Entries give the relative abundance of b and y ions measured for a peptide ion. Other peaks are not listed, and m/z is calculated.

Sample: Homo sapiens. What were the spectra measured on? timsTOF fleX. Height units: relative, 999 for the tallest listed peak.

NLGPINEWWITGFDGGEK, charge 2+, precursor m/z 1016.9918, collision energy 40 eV
[
285.156	999 (b_3)
738.378	637 (b_7)
923.447	145 (y_9)
1109.526	724 (y_10)
1223.621	869 (b_10)
]

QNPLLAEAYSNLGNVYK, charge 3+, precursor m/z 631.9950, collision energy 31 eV
[
409.245	999 (y_3)
453.246	62 (b_4)
566.330	403 (b_5)
580.309	471 (y_5)
629.309	335 (y_11++)
637.367	573 (b_6)
693.393	329 (y_6)
721.370	85 (y_13++)
766.409	426 (b_7)
807.436	676 (y_7)
826.438	403 (y_15++)
837.446	471 (b_8)
894.468	290 (y_8)
1000.510	545 (b_9)
1057.531	278 (y_9)
1128.568	148 (y_10)
1201.585	227 (b_11)
]

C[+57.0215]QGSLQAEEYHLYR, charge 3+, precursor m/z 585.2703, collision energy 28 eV
[
451.266	861 (y_3)
546.234	393 (b_5)
588.325	829 (y_4)
604.788	808 (y_9++)
652.272	999 (b_11++)
661.330	436 (y_10++)
674.293	627 (b_6)
704.846	723 (y_11++)
733.357	330 (y_12++)
751.389	436 (y_5)
880.431	935 (y_6)
1009.474	701 (y_7)
1080.511	712 (y_8)
]

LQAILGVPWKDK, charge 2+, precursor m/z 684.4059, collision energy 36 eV
[
242.150	392 (b_2)
313.187	753 (b_3)
390.235	653 (y_3)
426.271	300 (b_4)
539.355	584 (b_5)
673.367	638 (y_5)
772.435	430 (y_6)
829.457	407 (y_7)
942.541	999 (y_8)
1055.625	77 (y_9)
1126.662	438 (y_10)
]

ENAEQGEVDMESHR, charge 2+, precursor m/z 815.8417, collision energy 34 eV
[
315.130	690 (b_3)
399.210	690 (y_3)
444.173	515 (b_4)
528.253	886 (y_4)
572.231	628 (b_5)
659.293	773 (y_5)
758.295	525 (b_7)
774.320	999 (y_6)
873.388	731 (y_7)
1002.431	803 (y_8)
1059.452	608 (y_9)
1103.431	546 (b_10)
1187.511	731 (y_10)
]

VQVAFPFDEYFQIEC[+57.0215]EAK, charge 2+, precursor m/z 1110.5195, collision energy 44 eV
[
327.203	734 (b_3)
347.193	654 (y_3)
398.240	858 (b_4)
507.223	486 (y_4)
545.308	672 (b_5)
636.266	999 (y_5)
749.350	787 (y_6)
789.429	619 (b_7)
877.408	398 (y_7)
1024.477	442 (y_8)
1187.540	548 (y_9)
1196.562	840 (b_10)
1316.583	336 (y_10)
1343.631	203 (b_11)
1431.610	97 (y_11)
1578.678	663 (y_12)
1675.731	195 (y_13)
]